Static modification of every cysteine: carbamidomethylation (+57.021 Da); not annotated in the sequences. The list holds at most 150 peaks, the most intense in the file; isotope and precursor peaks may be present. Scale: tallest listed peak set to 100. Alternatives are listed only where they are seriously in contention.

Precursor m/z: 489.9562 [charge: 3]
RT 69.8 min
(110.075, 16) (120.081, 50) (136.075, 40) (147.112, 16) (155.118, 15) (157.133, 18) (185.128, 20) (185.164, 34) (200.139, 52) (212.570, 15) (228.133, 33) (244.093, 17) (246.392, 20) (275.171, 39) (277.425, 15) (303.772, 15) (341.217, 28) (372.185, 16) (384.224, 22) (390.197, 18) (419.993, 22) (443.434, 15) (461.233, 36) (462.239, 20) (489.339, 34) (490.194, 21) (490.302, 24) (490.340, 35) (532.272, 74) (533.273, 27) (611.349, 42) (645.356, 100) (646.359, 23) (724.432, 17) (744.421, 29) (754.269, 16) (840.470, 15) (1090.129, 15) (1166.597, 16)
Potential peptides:
  NLIVNGLVLAADGAK: 0.99
Modifications: none | Molecular formula: C65H114N18O20 | Monoisotopic mass: 1466.8457 Da | Mass error: +0.7 ppm | Stretches of unproven order: N1-L2, V4-G6, G13-A14
Peak identities: 147.11 (y1); 157.13 (internal LA-28); 185.13 (internal LA); 200.14 (a2); 228.13 (b2); 244.09 (internal ADG); 275.17 (y3); 341.22 (b3); 372.19 (y4-18); 384.22 (internal IVNG); 390.20 (y4); 461.23 (y5); 462.24 (y5 13C); 532.27 (y6); 533.27 (y6 13C); 611.35 (b6); 645.36 (y7); 646.36 (y7 13C); 724.43 (b7); 744.42 (y8)

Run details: The origin of the sample is Actinia fragacea. The sample: material: nematocysts; extract: SDT buffer protein extract, trypsin digest. Proteolysis was carried out with trypsin. Analysis was carried out on Q Exactive HF.